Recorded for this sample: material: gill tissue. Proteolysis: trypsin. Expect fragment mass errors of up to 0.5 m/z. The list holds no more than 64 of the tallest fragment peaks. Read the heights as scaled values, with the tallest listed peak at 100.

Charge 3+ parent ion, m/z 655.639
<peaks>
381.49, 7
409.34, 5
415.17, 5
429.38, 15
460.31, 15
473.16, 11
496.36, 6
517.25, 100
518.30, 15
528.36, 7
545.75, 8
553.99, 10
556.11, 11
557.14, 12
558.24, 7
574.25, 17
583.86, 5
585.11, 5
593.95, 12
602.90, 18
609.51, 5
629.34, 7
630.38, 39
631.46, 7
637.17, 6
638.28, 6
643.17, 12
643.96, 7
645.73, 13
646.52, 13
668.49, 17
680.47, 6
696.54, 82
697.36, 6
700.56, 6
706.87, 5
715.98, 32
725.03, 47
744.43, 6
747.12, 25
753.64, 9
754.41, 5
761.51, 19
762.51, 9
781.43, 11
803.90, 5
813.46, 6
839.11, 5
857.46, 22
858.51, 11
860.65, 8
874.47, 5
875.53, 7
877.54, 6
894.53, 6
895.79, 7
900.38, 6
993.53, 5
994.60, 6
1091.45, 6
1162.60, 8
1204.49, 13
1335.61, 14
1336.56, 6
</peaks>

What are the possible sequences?
  GDDANTPQYEIMIGDVAR	0.99

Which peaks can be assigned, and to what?
460.31 is y4, 473.16 is b5, 517.25 is y5, 518.30 is y5 isotope, 557.14 is b6-NH3, 574.25 is b6, 583.86 is y10 2+, 593.95 is b11-H2O 2+, 602.90 is b11 2+, 630.38 is y6, 631.46 is y6 isotope, 668.49 is b12 2+, 696.54 is y12 2+, 715.98 is b13-H2O 2+, 725.03 is b13 2+, 747.12 is y13 2+, 753.64 is b14 2+, 761.51 is y7, 762.51 is y7 isotope, 781.43 is b8-H2O, 803.90 is y14 2+, 857.46 is y8-NH3, 858.51 is y8-NH3 isotope, 860.65 is b16 2+, 874.47 is y8, 1091.45 is b10, 1204.49 is b11, 1335.61 is b12, 1336.56 is b12 isotope

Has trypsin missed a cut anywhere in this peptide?
There are none.

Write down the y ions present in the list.
y4, y5, y6, y7, y8, y10, y12, y13 and y14.

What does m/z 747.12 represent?
m/z 747.12 represents y13 2+, namely the last 13 residues (TPQYEIMIGDVAR), charge 2+.

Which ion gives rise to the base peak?
You are looking at y5 at m/z 517.25, which corresponds to the last 5 residues (GDVAR), charge 1+.